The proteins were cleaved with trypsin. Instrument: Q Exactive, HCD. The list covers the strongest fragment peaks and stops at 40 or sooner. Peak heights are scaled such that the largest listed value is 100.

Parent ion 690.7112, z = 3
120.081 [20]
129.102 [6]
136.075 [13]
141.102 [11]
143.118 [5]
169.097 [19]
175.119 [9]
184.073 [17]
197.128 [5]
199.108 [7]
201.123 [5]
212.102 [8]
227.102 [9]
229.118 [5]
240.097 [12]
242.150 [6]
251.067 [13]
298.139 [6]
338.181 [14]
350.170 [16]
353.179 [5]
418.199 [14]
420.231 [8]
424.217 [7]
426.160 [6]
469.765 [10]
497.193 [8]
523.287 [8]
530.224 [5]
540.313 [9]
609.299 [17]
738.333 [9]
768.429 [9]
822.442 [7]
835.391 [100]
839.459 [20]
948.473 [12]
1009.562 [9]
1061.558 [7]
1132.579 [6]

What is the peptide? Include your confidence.
#1 QLQAVLDAVAIIPEAAEYR | 99%

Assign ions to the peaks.
- 136.08: Y immonium
- 175.12: y1
- 199.11: int PE-CO
- 201.12: int LD-CO
- 227.10: int PE
- 229.12: int LD
- 242.15: b2
- 298.14: int PEA
- 338.18: y2
- 353.18: b3-NH3
- 418.20: y7++
- 424.22: b4-NH3
- 523.29: b5-NH3
- 540.31: b5
- 609.30: y5
- 738.33: y6
- 768.43: b7
- 822.44: b8-NH3
- 835.39: y7
- 839.46: b8
- 948.47: y8
- 1009.56: b10
- 1061.56: y9

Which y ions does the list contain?
y1, y2, y5, y6, y7, y8 and y9.

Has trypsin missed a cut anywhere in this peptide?
None.